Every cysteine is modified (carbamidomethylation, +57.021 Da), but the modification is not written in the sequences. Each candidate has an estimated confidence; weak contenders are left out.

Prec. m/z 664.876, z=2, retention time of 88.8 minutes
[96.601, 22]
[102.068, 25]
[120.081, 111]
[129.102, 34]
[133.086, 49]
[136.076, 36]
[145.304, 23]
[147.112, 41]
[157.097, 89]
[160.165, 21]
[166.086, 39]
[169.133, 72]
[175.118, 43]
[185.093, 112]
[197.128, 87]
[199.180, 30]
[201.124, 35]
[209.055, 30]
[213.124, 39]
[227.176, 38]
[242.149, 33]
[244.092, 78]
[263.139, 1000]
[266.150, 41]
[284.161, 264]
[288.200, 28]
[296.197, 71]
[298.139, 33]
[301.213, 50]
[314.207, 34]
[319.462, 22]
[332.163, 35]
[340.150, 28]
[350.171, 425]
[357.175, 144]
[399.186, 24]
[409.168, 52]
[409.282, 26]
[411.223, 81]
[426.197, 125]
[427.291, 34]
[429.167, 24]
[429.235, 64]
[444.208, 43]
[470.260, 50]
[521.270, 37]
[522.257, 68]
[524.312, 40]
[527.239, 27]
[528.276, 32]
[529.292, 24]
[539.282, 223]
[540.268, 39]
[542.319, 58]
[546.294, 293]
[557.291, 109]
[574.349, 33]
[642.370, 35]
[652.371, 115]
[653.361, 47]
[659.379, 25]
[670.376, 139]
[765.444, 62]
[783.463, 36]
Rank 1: QDLSIIIPVSPF
Certainty: almost certain
Also possible: n/a
Calculated mass: 1327.7388 Da; Backbone bonds with an ion: 9 of 11; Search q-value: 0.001; From protein: TonB-dependent receptor domain protein (PBR_0805, D8E0I0); Species: Segatella baroniae; Precursor neutral mass: 1327.737 Da
Fragment assignments:
  166.09 y1
  263.14 y2
  350.17 y3
  546.29 y5
  659.38 y6
  244.09 b2
  357.18 b3
  444.21 b4
  557.29 b5
  670.38 b6
  783.46 b7
  332.16 y3-H2O
  528.28 y5-H2O
  340.15 b3-NH3
  426.20 b4-H2O
  539.28 b5-H2O
  540.27 b5-NH3
  652.37 b6-H2O
  765.44 b7-H2O
  157.10 SP-CO internal
  169.13 PV-CO internal
  185.09 SP internal
  197.13 PV internal
  199.18 II-CO internal
  201.12 LS internal
  227.18 II internal
  266.15 PVS-H2O internal
  284.16 PVS internal
  296.20 LSI-H2O internal
  314.21 LSI internal
  427.29 LSII internal
  429.24 DLSI internal
  120.08 imm. F

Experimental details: Origin (species): Segatella baroniae B14. The sample: strain: B14; material: cells; medium: M2-B. Protein digestion was performed with trypsin. Acquired on Q Exactive HF with HCD.